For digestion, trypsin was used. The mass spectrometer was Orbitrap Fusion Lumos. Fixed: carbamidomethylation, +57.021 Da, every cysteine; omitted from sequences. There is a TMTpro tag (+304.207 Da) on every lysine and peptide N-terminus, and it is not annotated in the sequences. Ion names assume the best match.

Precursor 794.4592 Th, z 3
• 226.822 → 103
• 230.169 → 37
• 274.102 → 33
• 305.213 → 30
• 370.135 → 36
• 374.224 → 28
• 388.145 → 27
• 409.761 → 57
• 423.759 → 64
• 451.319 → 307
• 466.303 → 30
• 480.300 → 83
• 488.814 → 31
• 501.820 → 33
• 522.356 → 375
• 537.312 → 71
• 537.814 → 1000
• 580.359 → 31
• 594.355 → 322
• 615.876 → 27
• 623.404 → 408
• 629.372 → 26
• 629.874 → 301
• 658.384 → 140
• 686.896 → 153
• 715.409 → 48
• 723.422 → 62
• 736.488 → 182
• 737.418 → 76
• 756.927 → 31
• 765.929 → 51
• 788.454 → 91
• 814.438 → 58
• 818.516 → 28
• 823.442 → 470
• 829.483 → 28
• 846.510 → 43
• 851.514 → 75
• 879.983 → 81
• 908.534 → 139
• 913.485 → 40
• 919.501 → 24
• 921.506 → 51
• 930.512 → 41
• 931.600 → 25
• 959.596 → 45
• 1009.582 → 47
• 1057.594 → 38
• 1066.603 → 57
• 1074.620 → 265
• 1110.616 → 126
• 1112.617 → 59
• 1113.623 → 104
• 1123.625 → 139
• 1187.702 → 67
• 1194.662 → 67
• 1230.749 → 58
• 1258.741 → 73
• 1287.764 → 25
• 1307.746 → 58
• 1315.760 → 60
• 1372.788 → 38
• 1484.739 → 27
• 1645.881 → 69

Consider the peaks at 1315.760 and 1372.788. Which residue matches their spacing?
The spacing comes out at 57.028. That corresponds to glycine (G), residue mass 57.021.

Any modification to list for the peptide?
Negative.

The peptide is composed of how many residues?
18 residues.

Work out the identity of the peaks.
274.102,internal TGD
305.213,cleaved tag
374.224,b4^2+
423.759,b5^2+
451.319,y1
480.300,b6^2+
522.356,y2
537.814,b7^2+
594.355,b8^2+
623.404,y3
629.372,b3-NH3
629.874,b9^2+
658.384,b10^2+
686.896,b11^2+
736.488,y4
737.418,b12^2+
756.927,b13-H2O^2+
765.929,b13^2+
788.454,precursor-H2O^3+
814.438,b14-H2O^2+
818.516,a5
823.442,b14^2+
829.483,b5-NH3
846.510,b5
851.514,y5
879.983,b15^2+
908.534,y6
921.506,b16-H2O^2+
930.512,b16^2+
931.600,a6
959.596,b6
1009.582,y7
1057.594,b7-NH3
1066.603,y8
1074.620,b7
1123.625,y9
1187.702,b8
1194.662,y10
1230.749,a9
1258.741,b9
1287.764,a10
1307.746,y11
1315.760,b10
1372.788,b11
1645.881,b14

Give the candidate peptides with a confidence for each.
RGQTVLDLAGGTGDLTAK
Est. probability: 0.99
Other contenders: -

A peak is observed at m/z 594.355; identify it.
The peak at m/z 594.355 is b8^2+: the first 8 residues (RGQTVLDL), charge 2+.

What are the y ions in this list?
y1, y2, y3, y4, y5, y6, y7, y8, y9, y10 and y11.

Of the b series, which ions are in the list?
b4, b5, b6, b7, b8, b9, b10, b11, b12, b13, b14, b15 and b16.

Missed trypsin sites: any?
missed=1; after R1.